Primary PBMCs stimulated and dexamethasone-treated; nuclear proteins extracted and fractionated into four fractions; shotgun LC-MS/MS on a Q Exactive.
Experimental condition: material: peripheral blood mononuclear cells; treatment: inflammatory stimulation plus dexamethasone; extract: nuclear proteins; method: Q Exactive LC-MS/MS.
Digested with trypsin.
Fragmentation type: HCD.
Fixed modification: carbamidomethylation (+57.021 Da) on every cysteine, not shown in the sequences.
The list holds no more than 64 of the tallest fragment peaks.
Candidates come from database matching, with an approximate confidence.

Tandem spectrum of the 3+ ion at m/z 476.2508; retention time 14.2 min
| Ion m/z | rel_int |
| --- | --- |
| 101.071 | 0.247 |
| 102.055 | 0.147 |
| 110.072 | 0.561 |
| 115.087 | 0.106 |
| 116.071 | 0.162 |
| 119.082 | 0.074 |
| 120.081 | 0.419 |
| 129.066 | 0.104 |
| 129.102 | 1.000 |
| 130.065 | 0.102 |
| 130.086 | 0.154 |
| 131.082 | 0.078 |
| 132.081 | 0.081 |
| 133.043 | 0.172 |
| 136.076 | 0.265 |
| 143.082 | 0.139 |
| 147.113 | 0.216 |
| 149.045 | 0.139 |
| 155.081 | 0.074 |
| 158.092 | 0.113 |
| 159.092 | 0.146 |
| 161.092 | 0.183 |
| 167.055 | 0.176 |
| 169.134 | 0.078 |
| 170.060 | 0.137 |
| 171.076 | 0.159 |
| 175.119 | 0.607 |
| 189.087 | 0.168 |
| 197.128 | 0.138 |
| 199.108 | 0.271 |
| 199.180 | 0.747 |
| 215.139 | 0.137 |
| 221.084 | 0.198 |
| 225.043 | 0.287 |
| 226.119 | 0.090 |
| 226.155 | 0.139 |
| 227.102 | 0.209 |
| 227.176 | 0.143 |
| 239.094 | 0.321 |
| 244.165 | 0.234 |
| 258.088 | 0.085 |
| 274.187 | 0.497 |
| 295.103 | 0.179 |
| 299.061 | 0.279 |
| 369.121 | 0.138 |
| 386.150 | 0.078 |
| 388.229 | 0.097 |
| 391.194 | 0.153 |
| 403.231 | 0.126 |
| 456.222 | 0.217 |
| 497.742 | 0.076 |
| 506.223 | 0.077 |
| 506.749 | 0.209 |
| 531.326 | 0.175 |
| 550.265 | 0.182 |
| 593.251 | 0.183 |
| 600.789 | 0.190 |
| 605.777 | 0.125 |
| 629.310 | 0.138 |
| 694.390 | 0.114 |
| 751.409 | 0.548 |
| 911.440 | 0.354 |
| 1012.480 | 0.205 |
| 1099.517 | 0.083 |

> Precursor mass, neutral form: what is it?
The expression (m/z − 1.00728) × 3 evaluates to 1425.731 Da.

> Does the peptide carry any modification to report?
No modification to report.

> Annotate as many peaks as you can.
[(175.119, "y1 +R"), (274.187, "y2 +V"), (403.231, "y3 +E"), (531.326, "y4 +K"), (694.390, "y5 +Y"), (751.409, "y6 +G"), (911.440, "y7 +C"), (456.222, "y7^2"), (1012.480, "y8 +T"), (506.749, "y8^2"), (1099.517, "y9 +S"), (550.265, "y9^2"), (600.789, "y10^2 +T"), (227.176, "b2 +LL"), (158.092, "y1-17"), (497.742, "y8-18^2"), (199.180, "a2"), (102.055, "imm E"), (133.043, "imm C(cam)"), (136.076, "imm Y")]

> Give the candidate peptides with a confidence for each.
LLTSTCGYKEVR [0.99]

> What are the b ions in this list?
b2.

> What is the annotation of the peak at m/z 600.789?
m/z 600.789 = y10^2; the last 10 residues (TSTCGYKEVR), charge 2+.